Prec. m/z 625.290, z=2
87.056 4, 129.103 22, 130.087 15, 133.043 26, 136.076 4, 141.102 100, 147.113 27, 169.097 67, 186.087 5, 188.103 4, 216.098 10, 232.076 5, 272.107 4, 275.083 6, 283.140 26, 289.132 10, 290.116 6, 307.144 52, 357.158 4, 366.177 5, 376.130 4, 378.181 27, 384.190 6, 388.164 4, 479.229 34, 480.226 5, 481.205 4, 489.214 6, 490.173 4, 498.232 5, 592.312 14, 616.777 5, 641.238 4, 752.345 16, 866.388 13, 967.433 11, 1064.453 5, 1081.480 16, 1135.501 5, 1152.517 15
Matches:
1. PANTNC[Carbamidomethyl]LTAC[Carbamidomethyl]K - 0.99
Matched intensity: 97%; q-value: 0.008; Protein's organism: Felis catus; Observed mass: 1248.565 Da; Peptide ends: one end was not made by the enzyme
Peak identities: [(87.06, "imm N"), (129.10, "y1-H2O"), (130.09, "y1-NH3"), (133.04, "imm C(cam)"), (141.10, "a2"), (147.11, "y1"), (169.10, "b2"), (186.09, "internal AN"), (188.10, "internal NT-CO"), (216.10, "internal NT"), (232.08, "internal AC[Carbamidomethyl]"), (275.08, "internal NC[Carbamidomethyl]"), (283.14, "b3"), (289.13, "y2-H2O"), (290.12, "y2-NH3"), (307.14, "y2"), (366.18, "b4-H2O"), (376.13, "internal TNC[Carbamidomethyl]"), (378.18, "y3"), (384.19, "b4"), (388.16, "internal NC[Carbamidomethyl]L"), (479.23, "y4"), (480.23, "b5-H2O"), (481.21, "b5-NH3"), (489.21, "internal TNC[Carbamidomethyl]L"), (490.17, "internal NTNC[Carbamidomethyl]"), (498.23, "b5"), (592.31, "y5"), (616.78, "parent-NH3++"), (641.24, "b6-NH3"), (752.35, "y6"), (866.39, "y7"), (967.43, "y8"), (1064.45, "y9-NH3"), (1081.48, "y9"), (1152.52, "y10")]

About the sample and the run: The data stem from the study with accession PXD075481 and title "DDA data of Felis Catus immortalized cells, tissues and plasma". The origin of the sample is Felis catus. Conditions of this sample: material: brain tissue; health: healthy. Peptides were produced with trypsin as the protease. Mass spectrometer Q Exactive HF, fragmentation HCD.